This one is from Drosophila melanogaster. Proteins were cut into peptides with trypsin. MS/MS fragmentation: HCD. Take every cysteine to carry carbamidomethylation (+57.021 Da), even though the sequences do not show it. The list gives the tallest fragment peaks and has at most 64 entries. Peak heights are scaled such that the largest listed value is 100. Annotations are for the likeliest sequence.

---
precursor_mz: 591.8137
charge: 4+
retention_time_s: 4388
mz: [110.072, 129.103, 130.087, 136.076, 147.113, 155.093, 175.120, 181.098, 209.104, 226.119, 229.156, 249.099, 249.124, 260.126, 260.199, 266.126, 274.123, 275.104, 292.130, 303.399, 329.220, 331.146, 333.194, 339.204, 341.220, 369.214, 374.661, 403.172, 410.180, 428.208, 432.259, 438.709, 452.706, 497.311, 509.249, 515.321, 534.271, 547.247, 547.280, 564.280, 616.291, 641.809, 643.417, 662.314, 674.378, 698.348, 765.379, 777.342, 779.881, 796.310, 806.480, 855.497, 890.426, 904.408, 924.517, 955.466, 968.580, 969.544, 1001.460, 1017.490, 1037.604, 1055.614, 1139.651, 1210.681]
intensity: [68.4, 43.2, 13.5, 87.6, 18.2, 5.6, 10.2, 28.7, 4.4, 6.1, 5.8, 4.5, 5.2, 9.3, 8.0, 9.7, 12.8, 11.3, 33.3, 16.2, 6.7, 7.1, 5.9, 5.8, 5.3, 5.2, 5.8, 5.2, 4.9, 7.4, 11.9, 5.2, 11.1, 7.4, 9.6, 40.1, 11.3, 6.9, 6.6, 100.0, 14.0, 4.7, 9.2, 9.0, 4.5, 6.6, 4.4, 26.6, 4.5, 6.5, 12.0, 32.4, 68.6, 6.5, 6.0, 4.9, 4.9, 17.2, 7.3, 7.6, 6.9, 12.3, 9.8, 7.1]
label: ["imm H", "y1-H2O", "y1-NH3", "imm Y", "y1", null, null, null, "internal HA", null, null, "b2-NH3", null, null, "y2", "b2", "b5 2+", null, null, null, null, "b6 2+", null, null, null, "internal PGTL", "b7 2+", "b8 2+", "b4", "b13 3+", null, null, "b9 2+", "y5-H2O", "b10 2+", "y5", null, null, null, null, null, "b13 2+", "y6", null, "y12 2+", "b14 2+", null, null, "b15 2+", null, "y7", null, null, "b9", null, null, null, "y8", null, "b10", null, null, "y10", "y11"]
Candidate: HQSGHNSGVIHAGIYYKPGTLK
Estimated confidence: 0.99
PTMs: none
Chemical formula: C106H162N32O30
Calculated monoisotopic mass: 2363.2135 Da
Mass error: +5.2 ppm
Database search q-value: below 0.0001
Source protein: L-2-hydroxyglutarate dehydrogenase, mitochondrial (L2HGDH, Q9VJ28)
Position in protein: 82-103
Probably co-isolated: YQLDDDASVR (2+, m/z 591.28): y1 175.120, b2 292.130, y4 432.259, y6 662.314, y7 777.342, y8 890.426